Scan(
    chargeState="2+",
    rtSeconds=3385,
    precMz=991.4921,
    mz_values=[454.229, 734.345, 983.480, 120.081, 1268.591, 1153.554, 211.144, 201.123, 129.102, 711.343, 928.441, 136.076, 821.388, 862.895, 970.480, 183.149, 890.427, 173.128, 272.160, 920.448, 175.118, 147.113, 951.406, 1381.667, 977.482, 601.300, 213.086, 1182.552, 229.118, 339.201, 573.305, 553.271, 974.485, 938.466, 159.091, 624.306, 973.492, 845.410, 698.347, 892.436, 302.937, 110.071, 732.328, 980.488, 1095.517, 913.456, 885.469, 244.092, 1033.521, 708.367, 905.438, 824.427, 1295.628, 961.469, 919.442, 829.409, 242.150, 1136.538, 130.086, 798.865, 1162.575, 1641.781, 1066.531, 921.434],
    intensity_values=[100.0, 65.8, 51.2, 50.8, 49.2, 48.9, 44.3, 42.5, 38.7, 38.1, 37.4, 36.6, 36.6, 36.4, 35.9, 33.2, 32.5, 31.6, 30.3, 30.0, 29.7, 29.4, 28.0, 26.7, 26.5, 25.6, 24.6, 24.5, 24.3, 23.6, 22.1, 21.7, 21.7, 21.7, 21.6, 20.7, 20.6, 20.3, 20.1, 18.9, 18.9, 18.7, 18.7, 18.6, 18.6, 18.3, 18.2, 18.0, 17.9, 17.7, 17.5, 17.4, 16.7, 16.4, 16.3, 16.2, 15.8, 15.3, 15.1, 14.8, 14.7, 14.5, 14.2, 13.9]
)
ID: [Delta:H(2)C(2)]-LAQDFLDSQNLSAYNTR
Confidence in the match: 85%
Mass error: +7.8 ppm
Intensity explained: 42%
Backbone bonds with an ion: 13 of 16
Taxon: Homo sapiens
Fragment ions: y1 175.118 | y4 553.271 | y5 624.306 | y6 711.343 | y7 824.427 | y8 938.466 | y9 1066.531 | y10 1153.554 | y11 1268.591 | y12 1381.667 | b2 211.144 | b3 339.201 | b4 454.229 | b5 601.300 | b7 829.409 | y8-H2O 920.448 | y8-NH3 921.434 | y10-NH3 1136.538 | a2 183.149 | a5 573.305 | LSA internal 272.160 | imm. F 120.081 | imm. Y 136.076

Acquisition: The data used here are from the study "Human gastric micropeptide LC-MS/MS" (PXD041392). Species sampled: Homo sapiens. The sample: extract: 3-10 kDa ultrafiltration fraction. The digestion used trypsin. Acquisition details: instrument Orbitrap Fusion Lumos, fragmentation HCD.